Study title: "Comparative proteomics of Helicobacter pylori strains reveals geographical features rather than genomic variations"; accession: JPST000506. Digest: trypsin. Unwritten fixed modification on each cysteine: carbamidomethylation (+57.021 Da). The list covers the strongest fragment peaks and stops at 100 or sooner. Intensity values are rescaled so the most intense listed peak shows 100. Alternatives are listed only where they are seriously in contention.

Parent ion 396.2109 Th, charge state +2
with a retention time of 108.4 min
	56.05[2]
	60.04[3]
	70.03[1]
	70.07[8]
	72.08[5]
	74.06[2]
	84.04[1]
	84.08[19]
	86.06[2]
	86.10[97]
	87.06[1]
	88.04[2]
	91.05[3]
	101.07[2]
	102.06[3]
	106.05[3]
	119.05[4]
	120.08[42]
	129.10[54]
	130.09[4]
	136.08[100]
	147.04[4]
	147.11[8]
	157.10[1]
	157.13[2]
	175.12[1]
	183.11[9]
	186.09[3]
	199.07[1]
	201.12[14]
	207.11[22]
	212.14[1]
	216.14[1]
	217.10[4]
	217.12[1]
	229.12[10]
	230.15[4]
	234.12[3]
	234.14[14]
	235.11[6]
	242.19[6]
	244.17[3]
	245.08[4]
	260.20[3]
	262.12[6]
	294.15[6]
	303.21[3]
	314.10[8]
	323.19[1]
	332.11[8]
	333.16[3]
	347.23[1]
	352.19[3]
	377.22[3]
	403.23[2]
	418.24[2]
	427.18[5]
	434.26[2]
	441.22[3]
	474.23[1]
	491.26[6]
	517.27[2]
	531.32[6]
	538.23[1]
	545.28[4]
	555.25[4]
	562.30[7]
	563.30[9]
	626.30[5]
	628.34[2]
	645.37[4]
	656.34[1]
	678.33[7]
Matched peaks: Imm-S (60.04); Imm-E-H2O (84.04); Imm-K-NH3 (84.08); Imm-L/I (86.10); y1-H2O (88.04); Imm-E (102.06); y1 (106.05); a2 (201.12); y2-H2O (216.14); y2-NH3 (217.12); b2 (229.12); y2 (234.14); int DES-H2O (314.10); int DES (332.11); y3 (347.23); b4-H2O (427.18); y4 (434.26); y5 (563.30); y6 (678.33)
Putative IDs: {"LDESLKS": "99%"}
Chemical formula: C33H58N8O14
Monoisotopic mass: 790.4072 Da
Error: -0.0 ppm
Measured neutral mass: 790.407 Da
Order taken from the database: none